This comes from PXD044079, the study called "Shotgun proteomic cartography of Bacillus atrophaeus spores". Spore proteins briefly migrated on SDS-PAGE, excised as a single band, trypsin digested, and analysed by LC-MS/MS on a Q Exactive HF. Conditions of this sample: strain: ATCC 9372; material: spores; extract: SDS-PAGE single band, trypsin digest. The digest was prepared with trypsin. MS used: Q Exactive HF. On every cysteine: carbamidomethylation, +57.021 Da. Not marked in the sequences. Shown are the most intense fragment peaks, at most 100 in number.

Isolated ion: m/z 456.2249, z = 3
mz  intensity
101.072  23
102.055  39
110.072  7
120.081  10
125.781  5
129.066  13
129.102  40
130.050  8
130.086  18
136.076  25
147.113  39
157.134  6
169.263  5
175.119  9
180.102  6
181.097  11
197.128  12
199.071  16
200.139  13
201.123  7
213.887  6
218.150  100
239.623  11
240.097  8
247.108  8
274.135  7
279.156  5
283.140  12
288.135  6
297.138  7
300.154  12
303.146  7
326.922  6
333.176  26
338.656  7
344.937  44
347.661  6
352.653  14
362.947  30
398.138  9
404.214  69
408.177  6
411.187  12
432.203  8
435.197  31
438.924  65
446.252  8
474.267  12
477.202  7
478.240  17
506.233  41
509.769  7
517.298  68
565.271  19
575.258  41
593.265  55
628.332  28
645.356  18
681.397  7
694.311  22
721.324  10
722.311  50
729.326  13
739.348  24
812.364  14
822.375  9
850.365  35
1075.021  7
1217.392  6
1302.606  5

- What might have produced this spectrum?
  YRDASEQLADAK - near certain, 99%

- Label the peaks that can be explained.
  {"147.113": "y1", "218.150": "y2", "333.176": "y3", "404.214": "y4", "517.298": "y5", "645.356": "y6", "435.197": "b3", "506.233": "b4", "593.265": "b5", "297.138": "b5++", "722.311": "b6", "850.365": "b7", "575.258": "b10++", "129.102": "y1-H2O", "130.086": "y1-NH3", "200.139": "y2-H2O", "201.123": "y2-NH3", "628.332": "y6-NH3", "303.146": "b2-NH3", "288.135": "b5-H2O++", "352.653": "b6-H2O++", "478.240": "a4", "565.271": "a5", "694.311": "a6", "822.375": "a7", "300.154": "LAD internal", "101.072": "immonium Q", "102.055": "immonium E", "136.076": "immonium Y"}

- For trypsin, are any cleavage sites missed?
  1, located after R2.